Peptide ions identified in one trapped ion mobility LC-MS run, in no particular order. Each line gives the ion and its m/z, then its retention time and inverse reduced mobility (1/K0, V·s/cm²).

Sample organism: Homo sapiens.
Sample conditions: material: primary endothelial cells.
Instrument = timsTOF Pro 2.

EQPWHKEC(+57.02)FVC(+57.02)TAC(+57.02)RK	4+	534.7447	14.5	0.793
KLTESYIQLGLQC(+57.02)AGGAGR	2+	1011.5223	35.9	1.147
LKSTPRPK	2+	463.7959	5.4	0.806
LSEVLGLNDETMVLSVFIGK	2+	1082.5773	62.6	1.196
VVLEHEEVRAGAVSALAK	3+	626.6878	23.2	0.885
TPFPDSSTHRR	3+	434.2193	8.0	0.755
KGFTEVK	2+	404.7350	7.8	0.764
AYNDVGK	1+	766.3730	20.5	1.087
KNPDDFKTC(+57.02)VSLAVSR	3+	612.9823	23.8	0.814
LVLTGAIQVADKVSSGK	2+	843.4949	39.7	1.151
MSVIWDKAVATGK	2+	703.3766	28.9	1.000
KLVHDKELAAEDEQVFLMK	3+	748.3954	28.9	0.918
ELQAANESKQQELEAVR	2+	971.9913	15.7	1.156
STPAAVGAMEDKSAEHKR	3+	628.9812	9.2	0.888
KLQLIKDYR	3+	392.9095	15.9	0.733
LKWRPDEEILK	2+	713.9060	26.5	0.992
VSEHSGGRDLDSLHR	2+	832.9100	8.2	1.036
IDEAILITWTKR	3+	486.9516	43.6	0.794
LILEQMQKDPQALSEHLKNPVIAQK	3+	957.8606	39.5	1.115
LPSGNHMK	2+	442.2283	6.6	0.788
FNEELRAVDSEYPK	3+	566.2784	23.1	0.824
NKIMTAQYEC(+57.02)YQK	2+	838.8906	14.3	1.048
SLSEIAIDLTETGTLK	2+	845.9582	54.2	1.129
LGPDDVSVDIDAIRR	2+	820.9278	37.6	1.079
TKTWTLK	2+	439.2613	12.4	0.781
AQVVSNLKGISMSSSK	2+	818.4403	22.4	1.097
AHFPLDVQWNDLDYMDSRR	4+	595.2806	50.0	0.841
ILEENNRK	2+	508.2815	6.4	0.847
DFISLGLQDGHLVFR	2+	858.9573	57.0	1.157
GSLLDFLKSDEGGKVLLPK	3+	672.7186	54.9	0.934
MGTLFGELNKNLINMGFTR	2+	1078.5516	58.4	1.246
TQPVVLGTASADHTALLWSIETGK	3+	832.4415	51.6	1.053
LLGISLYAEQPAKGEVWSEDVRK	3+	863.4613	44.4	1.090
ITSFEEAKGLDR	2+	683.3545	17.9	0.973
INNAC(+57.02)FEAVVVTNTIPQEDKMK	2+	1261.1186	41.0	1.302
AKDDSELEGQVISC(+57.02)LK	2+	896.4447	30.5	1.074
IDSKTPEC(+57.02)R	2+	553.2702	6.4	0.861
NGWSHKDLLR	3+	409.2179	13.8	0.722
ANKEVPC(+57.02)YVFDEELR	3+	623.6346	33.6	0.811
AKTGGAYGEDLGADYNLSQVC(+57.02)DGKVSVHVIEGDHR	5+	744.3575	34.0	0.946
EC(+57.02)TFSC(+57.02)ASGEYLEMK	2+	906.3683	31.8	1.077
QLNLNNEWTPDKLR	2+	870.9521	33.5	1.069
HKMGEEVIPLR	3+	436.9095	18.8	0.812
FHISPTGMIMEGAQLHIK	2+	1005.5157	45.7	1.210
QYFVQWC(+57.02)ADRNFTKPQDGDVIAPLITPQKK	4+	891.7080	47.9	1.061
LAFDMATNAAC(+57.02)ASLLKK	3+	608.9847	41.7	0.855
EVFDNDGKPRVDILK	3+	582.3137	26.7	0.903
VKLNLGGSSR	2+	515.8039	13.3	0.852
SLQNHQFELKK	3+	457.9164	12.4	0.707
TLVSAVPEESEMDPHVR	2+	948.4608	29.1	1.208
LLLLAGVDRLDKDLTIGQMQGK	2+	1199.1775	54.5	1.341
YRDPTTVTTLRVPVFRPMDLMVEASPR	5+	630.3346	54.4	0.919
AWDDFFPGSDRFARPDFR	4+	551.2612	49.4	0.843
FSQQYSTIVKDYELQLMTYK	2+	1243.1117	53.2	1.299